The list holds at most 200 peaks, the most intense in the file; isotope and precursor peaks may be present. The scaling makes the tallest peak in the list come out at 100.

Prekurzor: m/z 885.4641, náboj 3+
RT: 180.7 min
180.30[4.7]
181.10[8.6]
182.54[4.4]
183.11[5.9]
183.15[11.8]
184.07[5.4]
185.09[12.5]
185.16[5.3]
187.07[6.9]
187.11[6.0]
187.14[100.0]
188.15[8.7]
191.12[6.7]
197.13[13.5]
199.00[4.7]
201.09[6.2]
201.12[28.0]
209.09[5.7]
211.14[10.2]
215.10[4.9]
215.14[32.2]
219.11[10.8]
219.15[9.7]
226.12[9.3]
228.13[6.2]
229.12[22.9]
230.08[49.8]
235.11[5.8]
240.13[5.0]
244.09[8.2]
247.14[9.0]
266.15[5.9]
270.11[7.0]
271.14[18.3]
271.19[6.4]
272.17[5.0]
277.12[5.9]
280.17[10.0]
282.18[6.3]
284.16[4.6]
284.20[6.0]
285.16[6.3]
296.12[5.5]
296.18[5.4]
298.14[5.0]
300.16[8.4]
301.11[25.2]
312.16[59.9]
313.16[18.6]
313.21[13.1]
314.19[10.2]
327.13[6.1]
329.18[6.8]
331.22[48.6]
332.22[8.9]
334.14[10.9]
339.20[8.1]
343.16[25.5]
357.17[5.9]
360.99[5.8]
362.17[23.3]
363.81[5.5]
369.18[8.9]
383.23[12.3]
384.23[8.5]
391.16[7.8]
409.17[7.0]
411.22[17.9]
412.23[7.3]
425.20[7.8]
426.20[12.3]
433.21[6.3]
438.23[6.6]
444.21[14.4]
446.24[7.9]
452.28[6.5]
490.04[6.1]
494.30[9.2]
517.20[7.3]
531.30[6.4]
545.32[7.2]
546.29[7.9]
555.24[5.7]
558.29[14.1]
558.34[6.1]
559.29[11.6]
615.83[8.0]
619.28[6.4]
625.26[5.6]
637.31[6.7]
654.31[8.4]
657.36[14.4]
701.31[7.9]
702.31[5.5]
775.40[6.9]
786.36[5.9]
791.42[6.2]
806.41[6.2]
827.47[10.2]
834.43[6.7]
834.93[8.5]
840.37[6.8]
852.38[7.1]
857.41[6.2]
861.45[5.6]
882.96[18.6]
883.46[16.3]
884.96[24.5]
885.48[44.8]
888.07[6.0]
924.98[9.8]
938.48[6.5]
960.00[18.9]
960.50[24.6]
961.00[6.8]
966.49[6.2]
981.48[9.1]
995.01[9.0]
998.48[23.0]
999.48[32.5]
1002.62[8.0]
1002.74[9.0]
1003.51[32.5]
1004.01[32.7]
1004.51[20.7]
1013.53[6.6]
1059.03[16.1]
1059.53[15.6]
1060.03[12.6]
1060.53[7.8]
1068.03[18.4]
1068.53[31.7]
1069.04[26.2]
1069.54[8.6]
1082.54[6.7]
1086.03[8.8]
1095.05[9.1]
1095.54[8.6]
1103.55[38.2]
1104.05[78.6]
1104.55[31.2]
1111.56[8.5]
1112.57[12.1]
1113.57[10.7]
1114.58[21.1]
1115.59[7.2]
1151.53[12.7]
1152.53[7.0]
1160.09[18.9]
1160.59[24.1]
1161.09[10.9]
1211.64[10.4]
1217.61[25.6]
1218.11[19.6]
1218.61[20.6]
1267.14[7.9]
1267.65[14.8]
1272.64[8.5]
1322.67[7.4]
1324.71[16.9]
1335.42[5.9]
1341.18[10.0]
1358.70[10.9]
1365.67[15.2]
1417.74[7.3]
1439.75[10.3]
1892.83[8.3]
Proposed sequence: GNVLLAGDAGSFIDPLTGEGIYYALK
Posterior probability: 90%
Modified residues: none
Formula: C122H188N28O38
Calculated mass: 2653.3639 Da
Error: +2.5 ppm
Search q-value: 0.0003
Taxon: Chlorobaculum tepidum
Neutral mass: 2653.370 Da
Residues the ladder does not order: G1-V3, L5-I13, P15-L16, G18-E19, G20-I21, Y23-K26
Peak annotations:
mz,ion
494.30,y4
657.36,y5
329.18,y5++
827.47,y7
1013.53,y9
1114.58,y10
1324.71,y12
1439.75,y13
271.14,b3
384.23,b4

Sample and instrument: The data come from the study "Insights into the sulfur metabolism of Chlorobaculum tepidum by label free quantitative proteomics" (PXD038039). The sample was obtained from Chlorobaculum tepidum TLS. Label-free proteomics of the green sulfur bacterium Chlorobaculum tepidum at different metabolic states: sulfur production (10 h), start (20 h) and end (40 h) of sulfur consumption after incubation. Whole cell lysates and purified extracellular sulfur globules were analysed. Experimental condition: material: whole cell lysate; time: 40 hours post incubation. The proteins underwent trypsin digestion. Fragmentation: HCD.